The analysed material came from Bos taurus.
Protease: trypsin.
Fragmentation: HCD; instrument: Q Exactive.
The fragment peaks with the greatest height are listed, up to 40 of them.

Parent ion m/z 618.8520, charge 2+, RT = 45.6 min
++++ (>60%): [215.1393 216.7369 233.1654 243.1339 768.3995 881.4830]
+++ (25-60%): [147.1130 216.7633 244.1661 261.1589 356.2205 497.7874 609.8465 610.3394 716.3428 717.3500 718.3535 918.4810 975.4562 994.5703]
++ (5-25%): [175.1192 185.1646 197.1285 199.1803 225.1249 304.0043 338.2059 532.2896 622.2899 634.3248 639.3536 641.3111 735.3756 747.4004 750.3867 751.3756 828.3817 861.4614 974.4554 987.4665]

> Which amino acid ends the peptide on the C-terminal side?
K, that is, lysine.

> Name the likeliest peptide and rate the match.
ELLIENHQLK
How sure: firm

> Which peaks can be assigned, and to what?
147.11 (y1) | 215.14 (a2) | 225.12 (b2-H2O) | 243.13 (b2) | 338.21 (b3-H2O) | 356.22 (b3) | 497.79 (y8(2+)) | 609.85 (prec-H2O(2+)) | 610.34 (prec-NH3(2+)) | 639.35 (y5) | 750.39 (y6-H2O) | 751.38 (y6-NH3) | 768.40 (y6) | 881.48 (y7) | 994.57 (y8)

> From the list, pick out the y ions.
y1, y5, y6, y7 and y8.

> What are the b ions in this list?
b2 and b3.

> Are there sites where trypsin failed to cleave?
None.

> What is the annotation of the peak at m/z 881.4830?
The signal at m/z 881.4830 is annotated y7: the last 7 residues (IENHQLK), charge 1+.